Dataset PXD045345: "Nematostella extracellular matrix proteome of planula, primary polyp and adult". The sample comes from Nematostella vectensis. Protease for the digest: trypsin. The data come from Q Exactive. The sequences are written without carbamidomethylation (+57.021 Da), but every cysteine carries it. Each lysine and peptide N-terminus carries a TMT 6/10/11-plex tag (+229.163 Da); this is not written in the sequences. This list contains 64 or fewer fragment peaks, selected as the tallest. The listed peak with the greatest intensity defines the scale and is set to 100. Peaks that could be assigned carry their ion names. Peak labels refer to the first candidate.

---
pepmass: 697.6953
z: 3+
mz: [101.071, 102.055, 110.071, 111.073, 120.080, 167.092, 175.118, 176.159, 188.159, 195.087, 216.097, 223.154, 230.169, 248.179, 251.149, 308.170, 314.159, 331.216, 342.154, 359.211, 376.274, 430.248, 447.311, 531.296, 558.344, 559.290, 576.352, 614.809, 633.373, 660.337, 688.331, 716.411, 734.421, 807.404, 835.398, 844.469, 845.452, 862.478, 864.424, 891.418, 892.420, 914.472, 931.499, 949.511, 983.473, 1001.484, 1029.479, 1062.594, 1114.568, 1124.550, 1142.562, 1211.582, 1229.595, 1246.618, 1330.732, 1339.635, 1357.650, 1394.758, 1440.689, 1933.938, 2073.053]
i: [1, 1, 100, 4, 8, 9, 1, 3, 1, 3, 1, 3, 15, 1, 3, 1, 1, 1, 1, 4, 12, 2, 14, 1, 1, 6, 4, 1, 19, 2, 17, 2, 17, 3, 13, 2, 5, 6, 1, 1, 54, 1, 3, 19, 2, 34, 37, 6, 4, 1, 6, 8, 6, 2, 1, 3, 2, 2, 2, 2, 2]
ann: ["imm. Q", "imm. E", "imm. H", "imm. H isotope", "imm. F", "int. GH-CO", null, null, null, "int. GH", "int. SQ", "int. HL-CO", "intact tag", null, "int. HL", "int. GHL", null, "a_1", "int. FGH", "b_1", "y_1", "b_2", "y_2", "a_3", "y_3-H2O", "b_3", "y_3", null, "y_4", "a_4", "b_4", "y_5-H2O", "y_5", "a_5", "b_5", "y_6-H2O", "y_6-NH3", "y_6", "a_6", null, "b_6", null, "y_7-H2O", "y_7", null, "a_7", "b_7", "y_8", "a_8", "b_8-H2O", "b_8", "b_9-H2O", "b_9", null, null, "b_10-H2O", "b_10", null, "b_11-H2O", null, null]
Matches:
1) EAEEFGHLSQTGEAK (0.99)
Formula: C85[13C]8H145N21[15N]2O31
Theoretical neutral mass: 2090.0686 Da
Precursor error: -2.2 ppm
Cleavages seen: 14 of 14
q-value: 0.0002
Protein match: enoyl-CoA hydratase (NEMVEDRAFT_v1g189124, A7SF39)
Residues whose order the peaks leave open: none